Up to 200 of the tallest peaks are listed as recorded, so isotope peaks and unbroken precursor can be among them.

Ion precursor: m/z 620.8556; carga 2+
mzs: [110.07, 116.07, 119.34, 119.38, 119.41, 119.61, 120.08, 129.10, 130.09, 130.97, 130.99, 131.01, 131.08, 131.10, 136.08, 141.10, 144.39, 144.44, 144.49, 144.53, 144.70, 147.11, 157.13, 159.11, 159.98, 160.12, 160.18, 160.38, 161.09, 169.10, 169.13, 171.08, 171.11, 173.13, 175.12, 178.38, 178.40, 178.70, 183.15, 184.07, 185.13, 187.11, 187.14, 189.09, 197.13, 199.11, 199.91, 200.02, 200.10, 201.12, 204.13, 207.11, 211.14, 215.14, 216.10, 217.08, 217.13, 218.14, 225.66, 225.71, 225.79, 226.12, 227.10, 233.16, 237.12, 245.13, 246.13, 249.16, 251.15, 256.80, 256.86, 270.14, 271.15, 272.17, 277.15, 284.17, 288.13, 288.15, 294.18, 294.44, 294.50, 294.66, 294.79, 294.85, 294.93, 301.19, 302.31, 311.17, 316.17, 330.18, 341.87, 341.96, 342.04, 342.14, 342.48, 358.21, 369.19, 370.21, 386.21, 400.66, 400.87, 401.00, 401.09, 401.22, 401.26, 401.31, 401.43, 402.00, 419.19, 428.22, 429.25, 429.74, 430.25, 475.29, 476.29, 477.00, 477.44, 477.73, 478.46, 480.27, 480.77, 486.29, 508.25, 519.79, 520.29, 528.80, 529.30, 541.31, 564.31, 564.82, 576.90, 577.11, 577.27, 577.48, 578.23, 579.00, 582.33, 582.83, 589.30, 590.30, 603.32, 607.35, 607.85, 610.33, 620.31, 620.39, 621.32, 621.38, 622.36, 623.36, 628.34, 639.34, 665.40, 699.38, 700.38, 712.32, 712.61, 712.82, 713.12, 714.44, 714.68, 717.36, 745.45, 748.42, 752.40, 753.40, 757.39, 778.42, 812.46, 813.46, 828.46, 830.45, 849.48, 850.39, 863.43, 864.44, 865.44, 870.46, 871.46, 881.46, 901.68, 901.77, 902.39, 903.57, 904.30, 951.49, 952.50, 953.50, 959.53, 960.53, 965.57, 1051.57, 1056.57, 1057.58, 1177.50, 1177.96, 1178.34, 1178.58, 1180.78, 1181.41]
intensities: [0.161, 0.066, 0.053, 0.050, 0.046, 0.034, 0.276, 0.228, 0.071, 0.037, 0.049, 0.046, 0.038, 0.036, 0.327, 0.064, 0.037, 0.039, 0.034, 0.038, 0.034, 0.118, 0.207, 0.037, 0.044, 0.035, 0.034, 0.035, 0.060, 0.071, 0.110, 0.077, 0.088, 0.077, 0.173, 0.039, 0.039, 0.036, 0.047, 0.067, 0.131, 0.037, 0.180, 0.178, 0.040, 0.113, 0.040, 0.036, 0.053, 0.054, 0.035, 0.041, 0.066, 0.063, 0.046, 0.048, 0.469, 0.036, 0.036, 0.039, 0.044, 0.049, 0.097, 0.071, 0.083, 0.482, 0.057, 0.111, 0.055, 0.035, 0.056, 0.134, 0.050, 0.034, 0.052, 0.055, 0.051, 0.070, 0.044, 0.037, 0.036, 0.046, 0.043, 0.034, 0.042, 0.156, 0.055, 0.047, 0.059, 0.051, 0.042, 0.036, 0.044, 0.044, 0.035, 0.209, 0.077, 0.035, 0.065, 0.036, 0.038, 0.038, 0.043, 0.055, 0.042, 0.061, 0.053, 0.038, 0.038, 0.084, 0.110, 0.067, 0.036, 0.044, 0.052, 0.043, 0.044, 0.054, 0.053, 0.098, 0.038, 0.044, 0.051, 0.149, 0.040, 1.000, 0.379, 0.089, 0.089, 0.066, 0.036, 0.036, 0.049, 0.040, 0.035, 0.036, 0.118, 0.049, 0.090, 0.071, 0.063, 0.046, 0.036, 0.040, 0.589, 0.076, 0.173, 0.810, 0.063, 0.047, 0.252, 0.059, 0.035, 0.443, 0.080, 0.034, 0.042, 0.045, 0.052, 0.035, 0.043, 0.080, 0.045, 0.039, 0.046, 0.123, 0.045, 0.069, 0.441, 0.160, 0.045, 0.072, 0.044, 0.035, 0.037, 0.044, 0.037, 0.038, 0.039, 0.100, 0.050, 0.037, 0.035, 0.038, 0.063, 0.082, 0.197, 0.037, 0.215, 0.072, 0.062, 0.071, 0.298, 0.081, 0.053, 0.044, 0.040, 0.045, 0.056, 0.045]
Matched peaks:
- y(1) +K, 147.11
- y(2) +H, 284.17
- y(4) +GS, 428.22
- y(5) +I, 541.31
- y(6) +S, 628.34
- y(7) +A, 699.38
- y(8) +L, 812.46
- y(9) +F, 959.53
- y(9)²⁺, 480.27
- y(10)²⁺ +P, 528.80
- y(11)²⁺ +A, 564.31
- b(2) +IA, 185.13
- b(4) +PF, 429.25
- y(1)-H2O, 129.10
- y(1)-NH3, 130.09
- y(6)-H2O, 610.33
- y(10)-H2O²⁺, 519.79
- a(2), 157.13
- a(4), 401.26
- int APF, 316.17
- int PFL, 358.21
- immonium H, 110.07
- immonium F, 120.08
- b(4) M+1, 430.25
- y(9)²⁺ M+1, 480.77
- y(10)-H2O²⁺ M+1, 520.29
- y(10)²⁺ M+1, 529.30
- y(11)²⁺ M+1, 564.82
- y(7) M+1, 700.38
- y(8) M+1, 813.46
- y(9) M+1, 960.53
Candidate: IAPFLASIGSHK - confident
Modified residues: none
Formula: C58H93N15O15
Theoretical neutral mass: 1239.6976 Da
Share of listed intensity explained: 31%
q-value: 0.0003
From protein: RNA-binding protein (Contains RRM and Pumilio-like repeats) (A0A0F7SHD9)
Protein positions: 812-823
Order not fixed by the main ion series: G9-S10
Probable co-eluting peptide: TSVAQEFSQLK, charge 2, m/z 619.32; its peaks: b(2) 189.09, b(3) 288.15, y(4) 475.29, y(5) 622.36, b(8) 850.39

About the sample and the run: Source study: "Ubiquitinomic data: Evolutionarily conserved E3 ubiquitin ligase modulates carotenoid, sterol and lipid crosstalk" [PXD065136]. The sample is from Phaffia rhodozyma. Conditions of this sample: strain: CBS 6938; material: cells; time: 12 h culture; extract: K-ε-GG ubiquitin remnant peptide enrichment. Proteins were subjected to digestion with trypsin. Instrument: Q Exactive HF-X (fragmentation by HCD).